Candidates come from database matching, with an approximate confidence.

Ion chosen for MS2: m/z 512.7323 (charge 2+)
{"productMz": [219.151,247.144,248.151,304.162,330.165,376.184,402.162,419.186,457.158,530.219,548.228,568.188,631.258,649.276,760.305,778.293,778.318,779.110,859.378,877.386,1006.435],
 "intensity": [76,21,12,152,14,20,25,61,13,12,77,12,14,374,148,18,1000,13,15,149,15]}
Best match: FVETEDER
Posterior probability: 0.99
Mods: none | Elemental formula: C43H65N11O18 | Calculated mass: 1023.4509 Da | Precursor error: -0.8 ppm | Matched intensity: 96% | Bonds covered: 6 of 7 | Protein match: Pseudouridine synthase (Amuc_0242, B2UMD6) | Residues: 299-306 | Organism: Akkermansia muciniphila | Measured neutral mass: 1023.450 Da | Order not fixed by the main ion series: E7-R8
Annotation:
- y2, 304.162
- y3, 419.186
- y4, 548.228
- y5, 649.276
- y6, 778.318
- y7, 877.386
- b2, 247.144
- b3, 376.184
- y3-NH3, 402.162
- y4-H2O, 530.219
- y5-H2O, 631.258
- y6-H2O, 760.305
- y7-H2O, 859.378
- a2, 219.151
- int VET, 330.165

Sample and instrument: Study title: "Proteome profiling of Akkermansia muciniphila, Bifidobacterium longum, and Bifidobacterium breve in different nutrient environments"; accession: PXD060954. Organism of origin: Akkermansia muciniphila ATCC BAA-835. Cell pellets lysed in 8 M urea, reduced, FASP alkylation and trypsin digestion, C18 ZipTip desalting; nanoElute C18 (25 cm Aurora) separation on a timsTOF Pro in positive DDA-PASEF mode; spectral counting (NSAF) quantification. Recorded for this sample: strain: ATCC BAA-835; treatment: monoculture; medium: BHI base medium; material: cell pellet; time: 24 h. The digest was prepared with trypsin. MS used: timsTOF Pro.